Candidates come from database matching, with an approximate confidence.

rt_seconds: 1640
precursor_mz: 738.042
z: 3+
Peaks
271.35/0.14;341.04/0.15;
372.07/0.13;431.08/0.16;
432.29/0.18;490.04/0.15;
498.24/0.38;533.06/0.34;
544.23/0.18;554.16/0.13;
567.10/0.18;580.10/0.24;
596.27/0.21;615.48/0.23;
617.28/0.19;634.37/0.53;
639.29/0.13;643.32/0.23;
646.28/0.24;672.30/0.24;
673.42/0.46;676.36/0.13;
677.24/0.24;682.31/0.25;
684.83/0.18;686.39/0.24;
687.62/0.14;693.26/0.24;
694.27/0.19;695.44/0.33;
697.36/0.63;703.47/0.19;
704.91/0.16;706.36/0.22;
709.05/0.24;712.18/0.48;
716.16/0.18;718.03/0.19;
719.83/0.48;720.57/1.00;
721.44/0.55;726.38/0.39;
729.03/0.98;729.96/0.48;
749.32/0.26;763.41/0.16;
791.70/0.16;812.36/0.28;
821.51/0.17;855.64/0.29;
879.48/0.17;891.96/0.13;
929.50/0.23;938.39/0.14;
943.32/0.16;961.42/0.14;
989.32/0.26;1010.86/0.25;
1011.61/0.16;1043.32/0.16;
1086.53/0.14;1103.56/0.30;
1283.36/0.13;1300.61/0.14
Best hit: QAAGQNRTPSASDGGQAALQQR
Estimated confidence: firm
Modified residues: none
Chemical formula: C87H146N34O34
Explained intensity: 15%
Cleavages seen: 10 of 21
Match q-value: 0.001
Assigned peaks: 431.08 y3, 544.23 y4, 615.48 y5, 686.39 y6, 1043.32 y10, 693.26 y14²⁺, 943.32 y18²⁺, 695.44 y21³⁺, 726.38 b7, 1011.61 b10, 533.06 b11-H2O²⁺

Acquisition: Experimental condition: organism: Azotobacter chroococcum; strain: NCIMB 8003; material: cells. The enzyme used for digestion was trypsin. MS/MS on Orbitrap Fusion, fragmentation by CID. The fragment scans are low resolution (about ±0.5 m/z).